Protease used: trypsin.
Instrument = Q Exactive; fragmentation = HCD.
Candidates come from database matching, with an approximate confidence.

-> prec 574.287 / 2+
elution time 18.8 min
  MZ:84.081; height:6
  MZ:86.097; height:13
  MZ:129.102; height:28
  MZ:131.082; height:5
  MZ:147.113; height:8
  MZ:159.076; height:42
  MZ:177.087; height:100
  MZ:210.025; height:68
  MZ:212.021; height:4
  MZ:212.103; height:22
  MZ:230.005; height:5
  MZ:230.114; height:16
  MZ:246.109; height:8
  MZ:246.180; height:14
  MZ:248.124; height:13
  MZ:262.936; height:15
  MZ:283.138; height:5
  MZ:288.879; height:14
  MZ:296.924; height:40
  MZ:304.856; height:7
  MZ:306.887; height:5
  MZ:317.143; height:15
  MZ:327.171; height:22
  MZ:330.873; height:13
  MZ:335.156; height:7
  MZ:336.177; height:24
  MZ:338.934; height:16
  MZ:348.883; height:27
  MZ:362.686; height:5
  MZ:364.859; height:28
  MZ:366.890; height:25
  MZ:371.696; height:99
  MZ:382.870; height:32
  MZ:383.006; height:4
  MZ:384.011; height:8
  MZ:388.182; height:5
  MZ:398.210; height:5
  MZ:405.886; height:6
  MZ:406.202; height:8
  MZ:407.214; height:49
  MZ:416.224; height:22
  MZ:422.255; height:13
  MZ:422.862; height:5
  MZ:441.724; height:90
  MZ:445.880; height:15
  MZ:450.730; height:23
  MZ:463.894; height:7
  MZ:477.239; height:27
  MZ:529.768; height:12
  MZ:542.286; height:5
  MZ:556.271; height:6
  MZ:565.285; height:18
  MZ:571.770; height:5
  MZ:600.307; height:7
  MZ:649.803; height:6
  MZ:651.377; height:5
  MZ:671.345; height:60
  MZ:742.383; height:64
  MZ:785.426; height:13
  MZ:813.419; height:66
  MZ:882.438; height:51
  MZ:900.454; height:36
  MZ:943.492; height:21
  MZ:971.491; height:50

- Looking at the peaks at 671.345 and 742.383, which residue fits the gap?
  Peak-to-peak difference 71.038; matches alanine (A), residue mass 71.037.

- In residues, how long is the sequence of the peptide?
  It contains 13 residues.

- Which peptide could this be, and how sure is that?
  RSTAPSAAASASA, 99%

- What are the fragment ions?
  y2 = 177.087; y3 = 248.124; y4 = 335.156; b4 = 416.224; b6 = 600.307; b7 = 671.345; b7++ = 336.177; b8 = 742.383; b8++ = 371.696; b9 = 813.419; b9++ = 407.214; b10 = 900.454; b10++ = 450.730; b11 = 971.491; b12++ = 529.768; y2-H2O = 159.076; y3-H2O = 230.114; y4-H2O = 317.143; y5-H2O = 388.182; b4-H2O = 398.210; b10-H2O = 882.438; b10-H2O++ = 441.724; a9 = 785.426; a11 = 943.492; precursor-H2O++ = 565.285; internal SAS = 246.109

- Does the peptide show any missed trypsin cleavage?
  No cut occurred after R1, so the count is 1.

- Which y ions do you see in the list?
  y2, y3 and y4.

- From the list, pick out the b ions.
  b4, b6, b7, b8, b9, b10, b11 and b12.

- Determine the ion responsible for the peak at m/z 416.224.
  Peak at m/z 416.224, assigned b4: the first 4 residues (RSTA), charge 1+.